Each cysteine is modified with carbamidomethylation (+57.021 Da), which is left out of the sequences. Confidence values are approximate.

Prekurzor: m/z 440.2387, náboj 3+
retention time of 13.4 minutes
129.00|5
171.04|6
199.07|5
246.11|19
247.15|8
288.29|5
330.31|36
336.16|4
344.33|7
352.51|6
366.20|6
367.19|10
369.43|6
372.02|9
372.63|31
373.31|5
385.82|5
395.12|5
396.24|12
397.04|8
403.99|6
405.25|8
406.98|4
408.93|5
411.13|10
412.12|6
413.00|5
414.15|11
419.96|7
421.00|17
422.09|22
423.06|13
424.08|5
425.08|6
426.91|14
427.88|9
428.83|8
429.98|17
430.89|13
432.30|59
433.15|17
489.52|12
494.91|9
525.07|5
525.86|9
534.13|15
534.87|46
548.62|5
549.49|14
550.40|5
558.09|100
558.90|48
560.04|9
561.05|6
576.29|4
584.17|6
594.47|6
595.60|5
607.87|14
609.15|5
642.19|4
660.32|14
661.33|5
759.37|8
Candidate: SDKTVEVKPGMK
Estimated confidence: very high, 98%
Runners-up: none
Formula: C56H99N15O19S
Calculated mass: 1317.6962 Da
Intensity explained: 17%
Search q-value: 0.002
Cleavage: one end was not made by the enzyme
Assignments: 432.30: y4 or b4, 330.31: y6 2+, 660.32: b6, 414.15: b4-H2O or y4-H2O, 494.91: y9 2+, 759.37: b7, 661.33: b6 iso1

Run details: organism=Homo sapiens. TET2 band excised from SDS-PAGE gel, destained, in-gel digested; LC-MS/MS on LTQ Orbitrap Elite; searched in Proteome Discoverer for lysine acetylation, label-free quantification of peptide peak areas. Cleaved with trypsin. The measurements used LTQ Orbitrap Elite as the mass spectrometer and CID for fragmentation. Fragment tolerance: 0.5 m/z.